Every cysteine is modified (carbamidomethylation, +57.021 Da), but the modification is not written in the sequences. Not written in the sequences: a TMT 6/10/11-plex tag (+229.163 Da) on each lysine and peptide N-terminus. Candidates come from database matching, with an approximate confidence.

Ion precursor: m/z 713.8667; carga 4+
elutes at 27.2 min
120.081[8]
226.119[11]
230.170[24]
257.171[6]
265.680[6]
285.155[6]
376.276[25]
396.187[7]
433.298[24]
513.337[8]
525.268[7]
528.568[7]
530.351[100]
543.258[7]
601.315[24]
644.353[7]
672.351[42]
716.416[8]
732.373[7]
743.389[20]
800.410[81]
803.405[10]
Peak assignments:
m/z 376.276: y1 +K
m/z 433.298: y2 +G
m/z 530.351: y3 +P
m/z 265.680: y3++
m/z 716.416: y5 +GE
m/z 601.315: b4
m/z 672.351: b5 +A
m/z 743.389: b6 +A
m/z 800.410: b7 +G
m/z 644.353: a5
m/z 226.119: int(PQ)
m/z 396.187: int(P(ox)GPQ)
m/z 543.258: int(PP(ox)GFQ)
m/z 120.081: imm F
m/z 230.170: cleaved tag
Proposed peptide: GEQGAAGPP(ox)GFQGLP(ox)GPQGATGEPGK (long shot)

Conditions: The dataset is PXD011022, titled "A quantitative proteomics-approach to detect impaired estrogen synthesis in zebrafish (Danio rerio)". Sample: Danio rerio. Sample details: material: testis; time: 21 days exposure. Digestion was done with trypsin. Data acquired on Q Exactive.